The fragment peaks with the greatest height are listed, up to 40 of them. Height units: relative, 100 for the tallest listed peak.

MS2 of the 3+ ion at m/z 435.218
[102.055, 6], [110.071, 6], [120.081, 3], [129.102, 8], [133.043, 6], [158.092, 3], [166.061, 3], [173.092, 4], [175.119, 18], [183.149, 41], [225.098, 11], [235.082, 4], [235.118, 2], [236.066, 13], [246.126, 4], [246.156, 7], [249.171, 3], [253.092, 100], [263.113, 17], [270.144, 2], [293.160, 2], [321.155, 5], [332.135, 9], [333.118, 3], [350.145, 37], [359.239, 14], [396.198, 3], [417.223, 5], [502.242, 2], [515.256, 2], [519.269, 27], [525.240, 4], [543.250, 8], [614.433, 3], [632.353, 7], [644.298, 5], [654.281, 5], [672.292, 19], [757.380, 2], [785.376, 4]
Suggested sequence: Q(deam)RQEELC(cam)LAR
Est. probability: 80%
Alternatives: QRQ(deam)EELC(cam)LAR - 20%
From protein: Retinol-binding protein 4 (RBP4, P02753)
Measured neutral mass: 1302.632 Da
Annotation under the best match:
y4 519.27
b5 672.29
y1 175.12
y3 359.24
b4 543.25
y5 632.35
y2 246.16
a1 102.06
imm. C(cam) 133.04
a5 644.30
b5-H2O 654.28
b4-H2O 525.24
b6 785.38
b3-H2O 396.20
y1-NH3 158.09
a4 515.26
a6 757.38
y4-NH3 502.24

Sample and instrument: The sample was sourced from Homo sapiens. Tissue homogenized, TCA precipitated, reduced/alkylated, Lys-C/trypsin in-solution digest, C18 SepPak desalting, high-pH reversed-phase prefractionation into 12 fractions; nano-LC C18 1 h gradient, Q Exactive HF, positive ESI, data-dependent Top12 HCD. Experimental condition: material: right atrium biopsy; clinical group: mitral valve regurgitation; fraction: 12. The protein sample was treated with trypsin for digestion. The fragmentation method was HCD.